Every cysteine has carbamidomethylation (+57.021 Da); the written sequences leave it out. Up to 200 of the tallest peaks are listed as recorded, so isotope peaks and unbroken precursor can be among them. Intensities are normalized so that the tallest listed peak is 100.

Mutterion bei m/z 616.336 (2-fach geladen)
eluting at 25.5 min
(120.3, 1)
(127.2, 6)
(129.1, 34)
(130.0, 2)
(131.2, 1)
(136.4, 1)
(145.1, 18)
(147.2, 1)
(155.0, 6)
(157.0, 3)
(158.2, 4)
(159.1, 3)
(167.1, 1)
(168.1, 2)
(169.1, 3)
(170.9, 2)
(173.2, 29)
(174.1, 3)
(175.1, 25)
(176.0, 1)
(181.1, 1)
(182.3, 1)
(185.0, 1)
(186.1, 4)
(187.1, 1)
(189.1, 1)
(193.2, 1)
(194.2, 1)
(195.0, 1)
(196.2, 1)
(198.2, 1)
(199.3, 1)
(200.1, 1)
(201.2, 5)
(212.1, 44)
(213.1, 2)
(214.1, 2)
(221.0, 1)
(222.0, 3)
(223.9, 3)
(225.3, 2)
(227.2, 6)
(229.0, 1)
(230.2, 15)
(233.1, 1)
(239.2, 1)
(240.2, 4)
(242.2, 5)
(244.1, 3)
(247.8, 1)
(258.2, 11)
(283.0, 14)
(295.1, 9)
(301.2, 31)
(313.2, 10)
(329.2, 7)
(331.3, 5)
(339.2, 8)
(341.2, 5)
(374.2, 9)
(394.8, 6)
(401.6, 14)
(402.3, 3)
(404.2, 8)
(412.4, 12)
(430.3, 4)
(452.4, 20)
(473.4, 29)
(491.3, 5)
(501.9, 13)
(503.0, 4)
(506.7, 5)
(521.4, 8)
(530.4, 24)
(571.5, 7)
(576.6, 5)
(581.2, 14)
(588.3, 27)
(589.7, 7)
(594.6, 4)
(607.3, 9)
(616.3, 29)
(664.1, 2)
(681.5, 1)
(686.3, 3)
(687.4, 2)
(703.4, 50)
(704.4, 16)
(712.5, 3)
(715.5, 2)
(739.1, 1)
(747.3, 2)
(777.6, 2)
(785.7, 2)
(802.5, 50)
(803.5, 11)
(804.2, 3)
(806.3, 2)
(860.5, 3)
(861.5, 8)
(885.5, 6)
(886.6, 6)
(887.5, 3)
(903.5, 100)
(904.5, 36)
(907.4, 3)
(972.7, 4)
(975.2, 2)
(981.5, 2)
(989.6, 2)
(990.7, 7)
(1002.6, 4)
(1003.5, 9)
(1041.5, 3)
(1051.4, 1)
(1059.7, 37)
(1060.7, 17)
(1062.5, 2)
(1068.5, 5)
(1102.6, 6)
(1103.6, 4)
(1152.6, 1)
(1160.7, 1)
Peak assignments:
m/z 175.1: y1 +R
m/z 374.2: y3 +AK
m/z 473.4: y4 +V
m/z 588.3: y5 +D
m/z 703.4: y6 +D
m/z 802.5: y7 +V
m/z 401.6: y7^2
m/z 903.5: y8 +T
m/z 452.4: y8^2
m/z 1002.6: y9 +V
m/z 501.9: y9^2
m/z 1059.7: y10 +G
m/z 530.4: y10^2
m/z 581.2: y11^2 +T
m/z 173.2: b2 +AT
m/z 230.2: b3 +G
m/z 329.2: b4 +V
m/z 430.3: b5 +T
m/z 158.2: y1-NH3
m/z 686.3: y6-NH3
m/z 885.5: y8-H2O
m/z 521.4: y10-H2O^2
m/z 155.0: b2-H2O
m/z 212.1: b3-H2O
m/z 412.4: b5-H2O
m/z 145.1: a2
m/z 301.2: a4
m/z 402.3: a5
m/z 607.3: p-H2O^2
m/z 687.4: y6-NH3 13C
m/z 704.4: y6 13C
m/z 803.5: y7 13C
m/z 904.5: y8 13C
m/z 1060.7: y10 13C
Proposed sequence: ATGVTVDDVAKR
Certainty: 0.99
Next best: none
Calculated monoisotopic mass: 1230.6568 Da; Cleavages seen: 10 of 11; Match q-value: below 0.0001; From protein: Glycine dehydrogenase (decarboxylating) (gcvP, A0QYF7); Protein positions: 811-822; Protein's organism: Mycolicibacterium smegmatis; Precursor neutral mass: 1230.657 Da; Order not fixed by the main ion series: A10-K11

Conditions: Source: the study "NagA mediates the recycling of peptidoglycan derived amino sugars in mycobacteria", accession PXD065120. Organism: Mycolicibacterium smegmatis. The digestion used trypsin. The mass spectrometer used for acquisition was Orbitrap Fusion. Fragment tolerance: 0.5 m/z.